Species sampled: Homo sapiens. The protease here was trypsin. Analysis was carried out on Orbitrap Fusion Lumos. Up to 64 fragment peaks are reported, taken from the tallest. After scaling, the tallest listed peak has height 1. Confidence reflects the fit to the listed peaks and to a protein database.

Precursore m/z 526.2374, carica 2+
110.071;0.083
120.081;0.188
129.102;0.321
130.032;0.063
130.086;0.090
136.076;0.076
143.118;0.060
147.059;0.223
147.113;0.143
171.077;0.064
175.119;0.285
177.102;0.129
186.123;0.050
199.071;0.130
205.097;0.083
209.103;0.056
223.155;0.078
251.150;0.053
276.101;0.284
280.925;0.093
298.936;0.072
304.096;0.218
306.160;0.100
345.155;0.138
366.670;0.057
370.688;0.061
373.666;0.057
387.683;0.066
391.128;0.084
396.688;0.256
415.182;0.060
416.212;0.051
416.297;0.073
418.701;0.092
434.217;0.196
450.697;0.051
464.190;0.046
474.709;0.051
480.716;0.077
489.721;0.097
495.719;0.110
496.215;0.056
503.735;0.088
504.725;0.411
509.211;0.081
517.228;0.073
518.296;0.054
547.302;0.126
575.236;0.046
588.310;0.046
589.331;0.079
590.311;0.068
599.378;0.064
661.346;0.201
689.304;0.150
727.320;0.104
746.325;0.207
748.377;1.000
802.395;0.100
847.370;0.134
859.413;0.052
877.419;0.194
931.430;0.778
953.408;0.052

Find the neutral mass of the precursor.
Multiplying (m/z − 1.00728) by 2 gives a neutral mass of 1050.460 Da.

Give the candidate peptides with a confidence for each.
C[+71.0371]ESNLQMR 0.90

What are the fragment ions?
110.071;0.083 [?]
120.081;0.188 [?]
129.102;0.321 [?]
130.032;0.063 [?]
130.086;0.090 [?]
136.076;0.076 [?]
143.118;0.060 [?]
147.059;0.223 [a1]
147.113;0.143 [?]
171.077;0.064 [?]
175.119;0.285 [y1]
177.102;0.129 [?]
186.123;0.050 [?]
199.071;0.130 [?]
205.097;0.083 [?]
209.103;0.056 [?]
223.155;0.078 [?]
251.150;0.053 [?]
276.101;0.284 [a2]
280.925;0.093 [?]
298.936;0.072 [?]
304.096;0.218 [b2]
306.160;0.100 [y2]
345.155;0.138 [?]
366.670;0.057 [?]
370.688;0.061 [?]
373.666;0.057 [?]
387.683;0.066 [?]
391.128;0.084 [b3]
396.688;0.256 [?]
415.182;0.060 [?]
416.212;0.051 [?]
416.297;0.073 [?]
418.701;0.092 [?]
434.217;0.196 [y3]
450.697;0.051 [?]
464.190;0.046 [?]
474.709;0.051 [?]
480.716;0.077 [?]
489.721;0.097 [?]
495.719;0.110 [?]
496.215;0.056 [?]
503.735;0.088 [?]
504.725;0.411 [?]
509.211;0.081 [?]
517.228;0.073 [precursor-H2O²⁺]
518.296;0.054 [?]
547.302;0.126 [y4]
575.236;0.046 [?]
588.310;0.046 [?]
589.331;0.079 [?]
590.311;0.068 [?]
599.378;0.064 [?]
661.346;0.201 [y5]
689.304;0.150 [?]
727.320;0.104 [?]
746.325;0.207 [?]
748.377;1.000 [y6]
802.395;0.100 [?]
847.370;0.134 [?]
859.413;0.052 [y7-H2O]
877.419;0.194 [y7]
931.430;0.778 [?]
953.408;0.052 [?]

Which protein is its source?
Integrin alpha-3 (ITGA3, P26006), residues 621 to 628.